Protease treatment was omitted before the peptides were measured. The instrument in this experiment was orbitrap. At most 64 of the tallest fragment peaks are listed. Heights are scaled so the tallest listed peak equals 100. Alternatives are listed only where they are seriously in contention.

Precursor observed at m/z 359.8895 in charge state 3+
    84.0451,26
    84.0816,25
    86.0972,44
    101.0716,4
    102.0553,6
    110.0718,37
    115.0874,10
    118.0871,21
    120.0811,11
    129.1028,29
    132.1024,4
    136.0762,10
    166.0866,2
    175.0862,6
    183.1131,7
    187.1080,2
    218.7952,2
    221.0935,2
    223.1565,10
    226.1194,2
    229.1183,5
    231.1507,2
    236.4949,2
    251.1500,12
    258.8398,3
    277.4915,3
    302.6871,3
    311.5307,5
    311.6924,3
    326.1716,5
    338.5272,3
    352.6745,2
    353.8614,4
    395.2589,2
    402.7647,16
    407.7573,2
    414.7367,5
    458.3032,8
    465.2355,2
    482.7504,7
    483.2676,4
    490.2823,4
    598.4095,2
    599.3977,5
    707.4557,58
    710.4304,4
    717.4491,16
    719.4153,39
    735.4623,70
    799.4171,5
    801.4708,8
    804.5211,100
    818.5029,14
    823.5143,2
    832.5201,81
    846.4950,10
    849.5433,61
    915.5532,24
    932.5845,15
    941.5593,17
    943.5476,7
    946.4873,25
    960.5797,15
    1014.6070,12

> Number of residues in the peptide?
Peptide length = 9 residues.

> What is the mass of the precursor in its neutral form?
1076.647 Da, found by subtracting 1.00728 from the m/z and multiplying the difference by 3.

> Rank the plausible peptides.
* HLKRSIPQV: very high, 98%

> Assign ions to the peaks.
118.0871 is y1 | 251.1500 is b2 | 311.6924 is b5(2+) | 735.4623 is b6 | 832.5201 is b7 | 960.5797 is b8 | 229.1183 is y2-NH3 | 326.1716 is y3-NH3 | 302.6871 is b5-H2O(2+) | 717.4491 is b6-H2O | 407.7573 is b7-H2O(2+) | 943.5476 is b8-NH3 | 223.1565 is a2 | 804.5211 is a7 | 932.5845 is a8 | 84.0451 is Imm-Q-NH3 | 84.0816 is Imm-K-NH3 | 86.0972 is Imm-L/I | 101.0716 is Imm-Q | 110.0718 is Imm-H

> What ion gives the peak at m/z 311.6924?
The annotation at m/z 311.6924 is b5(2+), which stands for the first 5 residues (HLKRS), charge 2+.

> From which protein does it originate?
Carboxypeptidase N catalytic chain (CPN1, P15169), residues 414 to 422.

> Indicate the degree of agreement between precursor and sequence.
m/z (calc) = 359.8891; error = +1.1 ppm.

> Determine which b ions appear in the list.
b2, b5, b6, b7 and b8.